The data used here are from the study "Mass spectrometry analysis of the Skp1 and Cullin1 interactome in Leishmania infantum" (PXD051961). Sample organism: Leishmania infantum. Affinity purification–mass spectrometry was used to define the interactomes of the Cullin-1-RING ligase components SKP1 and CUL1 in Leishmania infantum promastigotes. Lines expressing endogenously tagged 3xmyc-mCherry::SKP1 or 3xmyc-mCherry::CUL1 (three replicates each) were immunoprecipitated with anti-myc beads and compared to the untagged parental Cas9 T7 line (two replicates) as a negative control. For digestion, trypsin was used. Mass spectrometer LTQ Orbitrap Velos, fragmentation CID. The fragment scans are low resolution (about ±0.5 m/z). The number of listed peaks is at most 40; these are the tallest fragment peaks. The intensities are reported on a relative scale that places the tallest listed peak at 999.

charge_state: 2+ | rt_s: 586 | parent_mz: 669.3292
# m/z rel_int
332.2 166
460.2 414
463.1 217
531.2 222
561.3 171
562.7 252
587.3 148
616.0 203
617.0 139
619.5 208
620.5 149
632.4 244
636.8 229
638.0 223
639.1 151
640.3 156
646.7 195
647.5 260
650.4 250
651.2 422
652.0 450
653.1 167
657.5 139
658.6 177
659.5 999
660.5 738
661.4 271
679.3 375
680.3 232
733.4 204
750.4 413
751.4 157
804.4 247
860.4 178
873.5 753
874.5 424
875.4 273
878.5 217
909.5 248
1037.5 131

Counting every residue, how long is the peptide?
The peptide is 15 residues long.

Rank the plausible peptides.
GYGGGAAATTAPSTR
Conf.: very high, 99%

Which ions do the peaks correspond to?
460.2,y4
531.2,y5
632.4,y6
733.4,y7
804.4,y8
875.4,y9
463.1,b6
878.5,b11
587.3,b8-18
860.4,b11-18

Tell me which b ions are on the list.
b6 and b11.